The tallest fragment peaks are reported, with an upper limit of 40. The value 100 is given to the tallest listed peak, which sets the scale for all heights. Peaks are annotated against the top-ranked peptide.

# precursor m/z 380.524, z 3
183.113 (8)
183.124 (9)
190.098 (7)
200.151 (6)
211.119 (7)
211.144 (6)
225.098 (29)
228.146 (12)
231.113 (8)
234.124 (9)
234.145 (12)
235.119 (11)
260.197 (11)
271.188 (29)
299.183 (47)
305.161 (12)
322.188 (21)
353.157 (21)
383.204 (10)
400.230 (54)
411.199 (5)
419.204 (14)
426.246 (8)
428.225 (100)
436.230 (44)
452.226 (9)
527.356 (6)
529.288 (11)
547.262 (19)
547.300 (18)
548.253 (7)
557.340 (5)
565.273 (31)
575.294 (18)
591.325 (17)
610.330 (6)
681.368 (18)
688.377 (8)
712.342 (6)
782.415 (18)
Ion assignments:
* 200.15 = a2
* 211.12 = b2-NH3
* 228.15 = b2
* 271.19 = a3
* 299.18 = b3
* 305.16 = y2-NH3
* 322.19 = y2
* 400.23 = a4
* 411.20 = b4-NH3
* 419.20 = y3-NH3
* 428.23 = b4
* 436.23 = y3
* 547.26 = y4-H2O
* 547.30 = a5
* 565.27 = y4
* 575.29 = b5
* 712.34 = y5
Proposed sequence: RAAEFENFR (confidence 99%)
Modifications: none
Elemental formula: C50H74N16O15
Explained intensity: 64%
Source protein: Protein GrpE (grpE, Q8KCD7)
Protein positions: 62-70
Species: Chlorobaculum tepidum
Precursor neutral mass: 1138.550 Da
Stretches of unproven order: R1-A2, F8-R9

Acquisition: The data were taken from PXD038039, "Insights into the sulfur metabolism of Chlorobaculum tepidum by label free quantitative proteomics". The material is from Chlorobaculum tepidum TLS. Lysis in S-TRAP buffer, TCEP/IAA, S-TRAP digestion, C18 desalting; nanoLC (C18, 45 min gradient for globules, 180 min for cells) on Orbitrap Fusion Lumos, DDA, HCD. Sample details: material: whole cell lysate; time: 40 hours post incubation. enzyme=trypsin. Method used for fragmentation: HCD.